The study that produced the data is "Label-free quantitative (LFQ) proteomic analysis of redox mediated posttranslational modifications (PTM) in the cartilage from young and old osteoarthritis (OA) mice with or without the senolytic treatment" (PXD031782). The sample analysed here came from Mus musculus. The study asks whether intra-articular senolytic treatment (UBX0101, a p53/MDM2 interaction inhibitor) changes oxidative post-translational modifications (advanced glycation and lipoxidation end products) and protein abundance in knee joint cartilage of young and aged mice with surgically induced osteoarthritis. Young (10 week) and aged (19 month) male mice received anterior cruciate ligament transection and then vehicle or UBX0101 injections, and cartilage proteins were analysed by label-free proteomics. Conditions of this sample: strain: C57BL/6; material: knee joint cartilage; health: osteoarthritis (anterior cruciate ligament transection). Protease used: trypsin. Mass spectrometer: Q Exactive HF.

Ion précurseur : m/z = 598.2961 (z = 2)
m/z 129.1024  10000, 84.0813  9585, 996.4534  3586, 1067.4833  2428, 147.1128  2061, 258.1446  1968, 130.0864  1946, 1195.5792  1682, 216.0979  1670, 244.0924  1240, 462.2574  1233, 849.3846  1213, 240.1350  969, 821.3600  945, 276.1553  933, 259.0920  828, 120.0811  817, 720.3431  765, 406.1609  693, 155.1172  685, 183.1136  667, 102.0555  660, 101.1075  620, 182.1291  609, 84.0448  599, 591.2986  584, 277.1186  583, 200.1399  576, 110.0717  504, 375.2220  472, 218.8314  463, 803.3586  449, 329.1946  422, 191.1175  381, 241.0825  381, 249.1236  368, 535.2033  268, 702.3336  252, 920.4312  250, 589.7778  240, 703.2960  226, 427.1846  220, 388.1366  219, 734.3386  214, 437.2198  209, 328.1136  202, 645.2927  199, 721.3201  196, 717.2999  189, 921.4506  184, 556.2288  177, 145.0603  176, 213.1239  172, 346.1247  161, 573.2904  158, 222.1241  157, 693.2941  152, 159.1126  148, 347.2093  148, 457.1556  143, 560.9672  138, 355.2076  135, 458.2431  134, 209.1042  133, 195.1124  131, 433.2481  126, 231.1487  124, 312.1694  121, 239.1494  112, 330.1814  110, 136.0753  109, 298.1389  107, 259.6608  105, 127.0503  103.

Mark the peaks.
147.1128 → y1
276.1553 → y2
375.2220 → y3
462.2574 → y4
591.2986 → y5
720.3431 → y6
849.3846 → y7
996.4534 → y8
1067.4833 → y9
200.1399 → b2
347.2093 → b3
734.3386 → b6
821.3600 → b7
920.4312 → b8
129.1024 → y1-H2O
130.0864 → y1-NH3
258.1446 → y2-H2O
573.2904 → y5-H2O
702.3336 → y6-H2O
182.1291 → b2-H2O
183.1136 → b2-NH3
329.1946 → b3-H2O
330.1814 → b3-NH3
458.2431 → b4-H2O
717.2999 → b6-NH3
803.3586 → b7-H2O
101.1075 → a1
589.7778 → p-NH3(2+)
1195.5792 → p
241.0825 → EE-H2O internal
249.1236 → FE-CO internal
259.0920 → EE internal
277.1186 → FE internal
328.1136 → EES-H2O internal
346.1247 → EES internal
388.1366 → EEE internal
406.1609 → FEE internal
535.2033 → FEEE internal
84.0448 → imm(E-H2O)
84.0813 → imm(K-NH3)
102.0555 → imm(E)
120.0811 → imm(F)

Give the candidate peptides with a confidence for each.
1) KAFEEESVEK, 99%

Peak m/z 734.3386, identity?
For m/z 734.3386, the assignment is b6: the first 6 residues (KAFEEE), charge 1+.

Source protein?
Chitinase-like protein 3 (Chil3, O35744), residues 164 to 173.